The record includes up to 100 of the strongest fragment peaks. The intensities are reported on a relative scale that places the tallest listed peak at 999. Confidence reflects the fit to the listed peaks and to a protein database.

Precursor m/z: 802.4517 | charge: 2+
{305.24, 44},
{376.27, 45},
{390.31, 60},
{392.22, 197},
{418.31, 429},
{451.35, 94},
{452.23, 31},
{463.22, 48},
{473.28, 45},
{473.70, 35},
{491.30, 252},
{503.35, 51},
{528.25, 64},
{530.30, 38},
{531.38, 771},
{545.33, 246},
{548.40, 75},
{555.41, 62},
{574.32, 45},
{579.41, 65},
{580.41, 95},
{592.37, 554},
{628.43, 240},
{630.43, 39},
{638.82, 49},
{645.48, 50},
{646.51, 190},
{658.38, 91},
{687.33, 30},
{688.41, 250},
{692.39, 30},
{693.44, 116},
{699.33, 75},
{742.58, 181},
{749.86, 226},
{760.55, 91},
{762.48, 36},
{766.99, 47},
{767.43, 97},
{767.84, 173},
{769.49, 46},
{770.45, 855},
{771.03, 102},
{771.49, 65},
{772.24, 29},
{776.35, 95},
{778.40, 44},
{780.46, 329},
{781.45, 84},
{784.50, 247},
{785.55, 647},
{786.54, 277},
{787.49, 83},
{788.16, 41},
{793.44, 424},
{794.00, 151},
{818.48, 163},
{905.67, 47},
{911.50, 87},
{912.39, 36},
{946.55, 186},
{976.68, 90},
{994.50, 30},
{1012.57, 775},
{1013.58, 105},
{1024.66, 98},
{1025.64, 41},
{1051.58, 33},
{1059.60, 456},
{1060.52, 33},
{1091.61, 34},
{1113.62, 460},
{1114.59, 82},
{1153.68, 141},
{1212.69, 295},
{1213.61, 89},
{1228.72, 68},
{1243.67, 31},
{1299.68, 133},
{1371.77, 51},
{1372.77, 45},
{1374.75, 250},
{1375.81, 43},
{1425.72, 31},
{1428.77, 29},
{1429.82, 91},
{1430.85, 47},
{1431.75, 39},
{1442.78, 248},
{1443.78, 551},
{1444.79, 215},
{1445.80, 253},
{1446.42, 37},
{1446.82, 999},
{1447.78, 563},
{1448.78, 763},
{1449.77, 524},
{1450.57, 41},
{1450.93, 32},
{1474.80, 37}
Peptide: (+304.21)-SVTPEQLPSVSR, almost certain
PTMs: a TMTpro tag on the N-terminus | Chemical formula: C63[13C]7H119N17[15N]2O23 | Bond coverage: 8 of 11 | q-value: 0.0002 | Protein: Oxidoreductase YncB (KY5_2485c, A0A291Q7N2) | Organism: Streptomyces formicae | Observed mass: 1602.889 Da
Ion assignments: {"392.22": "b1", "473.28": "b2-H2O", "491.30": "b2", "528.25": "y5-NH3", "545.33": "y5", "574.32": "b3-H2O", "592.37": "b3", "658.38": "y6", "769.49": "y7-NH3", "793.44": "precursor-H2O++", "818.48": "b5", "946.55": "b6", "994.50": "y9-H2O", "1012.57": "y9", "1013.58": "y9 isotope", "1059.60": "b7", "1060.52": "b7 isotope", "1113.62": "y10", "1114.59": "y10 isotope", "1212.69": "y11", "1213.61": "y11 isotope", "1243.67": "b9", "1429.82": "b11", "1430.85": "b11 isotope"}

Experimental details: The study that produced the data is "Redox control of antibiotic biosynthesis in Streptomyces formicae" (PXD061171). The sample material stems from Streptomyces formicae. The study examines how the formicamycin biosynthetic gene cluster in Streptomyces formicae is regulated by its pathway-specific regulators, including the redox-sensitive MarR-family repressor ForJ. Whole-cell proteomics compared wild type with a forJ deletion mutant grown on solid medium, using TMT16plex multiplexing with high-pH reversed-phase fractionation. Biomass from SFM agar (5 days, cellophane) lysed in SDS, chloroform/methanol precipitation, trypsin digestion in SDC, TMT16plex labelling, pooled, high-pH reversed-phase fractionation, LC-MS/MS on Orbitrap Eclipse. Sample details: material: whole-cell biomass; medium: SFM agar; time: 5 days growth. Digestion: trypsin. Fragmentation by CID; spectra measured on Orbitrap Eclipse. Fragments were measured at unit resolution, so match them within 0.5 m/z.